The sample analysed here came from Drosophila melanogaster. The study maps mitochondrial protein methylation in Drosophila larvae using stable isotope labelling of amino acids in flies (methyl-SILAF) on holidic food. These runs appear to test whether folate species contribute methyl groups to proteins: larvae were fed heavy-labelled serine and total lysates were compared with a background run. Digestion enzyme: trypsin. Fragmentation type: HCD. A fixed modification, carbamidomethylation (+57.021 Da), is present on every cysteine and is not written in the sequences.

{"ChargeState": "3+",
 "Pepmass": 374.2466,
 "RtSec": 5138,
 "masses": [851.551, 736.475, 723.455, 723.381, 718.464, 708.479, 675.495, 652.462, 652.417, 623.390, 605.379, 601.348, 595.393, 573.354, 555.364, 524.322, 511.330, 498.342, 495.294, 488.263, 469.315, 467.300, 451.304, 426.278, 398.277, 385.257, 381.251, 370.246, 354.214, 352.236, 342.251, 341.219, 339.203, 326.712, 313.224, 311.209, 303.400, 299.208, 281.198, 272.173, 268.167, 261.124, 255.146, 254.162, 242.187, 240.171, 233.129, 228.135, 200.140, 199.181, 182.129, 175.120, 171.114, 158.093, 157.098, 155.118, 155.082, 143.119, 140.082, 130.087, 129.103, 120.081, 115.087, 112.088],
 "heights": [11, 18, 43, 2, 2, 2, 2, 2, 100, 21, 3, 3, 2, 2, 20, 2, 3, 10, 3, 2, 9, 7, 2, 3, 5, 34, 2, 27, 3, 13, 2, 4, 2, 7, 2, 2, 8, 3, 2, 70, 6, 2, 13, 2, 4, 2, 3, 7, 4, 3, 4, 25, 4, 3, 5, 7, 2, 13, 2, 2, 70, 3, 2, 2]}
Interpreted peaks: 112.088 immonium R-NH3, 129.103 a2, 143.119 int GI-CO, 155.082 int PG, 157.098 b2, 158.093 y1-NH3, 171.114 int GI, 175.120 y1, 200.140 int KA, 242.187 a3, 254.162 y2-H2O, 255.146 y2-NH3, 268.167 int PGI, 272.173 y2, 299.208 int GIK, 313.224 int IKA, 326.712 y6 2+, 339.203 int APGI, 354.214 int KAPG, 370.246 int GIKA, 381.251 b4-NH3, 385.257 y3, 398.277 b4, 426.278 y8 2+, 451.304 b5-H2O, 469.315 b5, 498.342 y4, 511.330 y10 2+, 555.364 y5, 595.393 a7, 605.379 b7-H2O, 623.390 b7, 652.417 y6, 708.479 a8, 718.464 b8-H2O, 723.455 y7, 736.475 b8, 851.551 y8
Assignment: VGIKAPGIIPR
P(correct): 99%
Alternatives: n/a
Mods: none | Calculated monoisotopic mass: 1119.7128 Da | Share of listed intensity explained: 86% | Bonds covered: 10 of 10 | Protein: ATP synthase subunit alpha, mitochondrial (blw, P35381) | Neutral mass: 1119.718 Da | Order not shown by the fragments: none